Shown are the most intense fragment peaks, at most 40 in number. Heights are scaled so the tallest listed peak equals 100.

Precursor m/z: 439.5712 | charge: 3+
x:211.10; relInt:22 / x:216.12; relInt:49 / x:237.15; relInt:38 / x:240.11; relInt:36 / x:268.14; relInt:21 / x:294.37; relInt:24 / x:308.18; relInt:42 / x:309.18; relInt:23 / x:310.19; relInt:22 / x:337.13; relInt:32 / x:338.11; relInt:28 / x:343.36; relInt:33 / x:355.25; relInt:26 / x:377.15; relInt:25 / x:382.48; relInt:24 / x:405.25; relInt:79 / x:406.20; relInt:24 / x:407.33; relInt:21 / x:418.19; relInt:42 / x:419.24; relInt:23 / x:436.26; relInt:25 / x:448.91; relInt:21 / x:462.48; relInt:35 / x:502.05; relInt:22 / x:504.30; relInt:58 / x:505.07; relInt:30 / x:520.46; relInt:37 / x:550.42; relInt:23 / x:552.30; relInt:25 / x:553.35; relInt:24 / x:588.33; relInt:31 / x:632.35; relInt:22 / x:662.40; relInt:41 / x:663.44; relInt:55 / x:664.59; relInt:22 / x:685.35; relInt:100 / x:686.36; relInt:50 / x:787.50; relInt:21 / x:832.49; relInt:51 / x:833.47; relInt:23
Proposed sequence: LNEKFPGLHVY
How sure: 0.70
Annotated peaks: b2-NH3 (211.10), y6++ (343.36), y3 (418.19), y5 (588.33), b5 (632.35), y6 (685.35), y6 isotope (686.36), y7 (832.49), y7 isotope (833.47)

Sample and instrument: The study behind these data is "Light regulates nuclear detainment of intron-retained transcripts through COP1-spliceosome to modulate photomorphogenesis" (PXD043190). Organism of origin: Arabidopsis thaliana. The digest was prepared with trypsin. Acquisition details: instrument Orbitrap Fusion, fragmentation HCD. MS2 resolution: low (0.5 m/z tolerance).